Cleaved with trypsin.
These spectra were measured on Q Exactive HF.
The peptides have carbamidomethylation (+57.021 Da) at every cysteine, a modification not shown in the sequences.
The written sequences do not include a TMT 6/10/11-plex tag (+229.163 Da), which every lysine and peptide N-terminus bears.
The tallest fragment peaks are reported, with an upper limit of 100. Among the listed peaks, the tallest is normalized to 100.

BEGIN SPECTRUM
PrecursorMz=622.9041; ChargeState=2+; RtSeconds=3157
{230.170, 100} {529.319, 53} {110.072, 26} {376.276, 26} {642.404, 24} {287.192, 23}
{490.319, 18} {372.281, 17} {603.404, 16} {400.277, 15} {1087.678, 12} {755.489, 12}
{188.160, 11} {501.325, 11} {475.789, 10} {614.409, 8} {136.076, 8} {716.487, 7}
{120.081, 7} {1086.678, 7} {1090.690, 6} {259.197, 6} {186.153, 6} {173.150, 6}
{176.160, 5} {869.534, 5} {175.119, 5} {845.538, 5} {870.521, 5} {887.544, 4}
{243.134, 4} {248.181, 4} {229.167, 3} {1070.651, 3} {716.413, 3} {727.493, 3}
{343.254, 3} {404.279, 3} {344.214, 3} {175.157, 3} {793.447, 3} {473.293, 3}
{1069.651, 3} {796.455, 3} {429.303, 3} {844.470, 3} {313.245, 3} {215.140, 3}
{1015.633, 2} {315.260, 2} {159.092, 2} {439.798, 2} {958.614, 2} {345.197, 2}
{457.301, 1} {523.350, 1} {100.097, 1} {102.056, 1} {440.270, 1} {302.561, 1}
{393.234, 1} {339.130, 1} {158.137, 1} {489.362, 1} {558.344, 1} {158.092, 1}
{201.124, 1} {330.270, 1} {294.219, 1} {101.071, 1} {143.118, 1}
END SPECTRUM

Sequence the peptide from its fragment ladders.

Precursor m/z 622.9041 at 2+ works out to 1243.794 Da neutral mass.

We read the y series from the C-terminus, starting from water plus a proton (19.018):
y1 376.276: +357.258 = K(+229.16)
y2 490.319: +114.043 = N
y3 603.404: +113.085 = L/I
y4 716.487: +113.083 = L/I
y5 845.538: +129.051 = E
y6 958.614: +113.076 = L/I
The last y ion falls 286.19 short of MH+, which corresponds to G with the terminal +229.16

b fragments, read from the N-terminus, starting with one proton (1.007):
b1 287.192: +286.185 = G with the terminal +229.16
b2 400.277: +113.085 = L/I
b3 529.319: +129.042 = E
b4 642.404: +113.085 = L/I
b5 755.489: +113.085 = L/I
b6 869.534: +114.045 = N
MH+ - H2O - last b ion: 357.26 = K(+229.16)

With a calculated mass of 1243.791 Da, GIEILNK is the matched peptide. The masses do not tell L from I, so that choice is not read from the ladders.

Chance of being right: 99%
Peaks accounted for:
102.056 imm(E)
215.140 internal-IE-CO
230.170 whole tag
243.134 internal-IE
259.197 a1
287.192 b1
372.281 a2
376.276 y1
400.277 b2
473.293 y2-NH3
490.319 y2
501.325 a3
529.319 b3
603.404 y3
614.409 a4
642.404 b4
716.487 y4
727.493 a5
755.489 b5
845.538 y5
869.534 b6
958.614 y6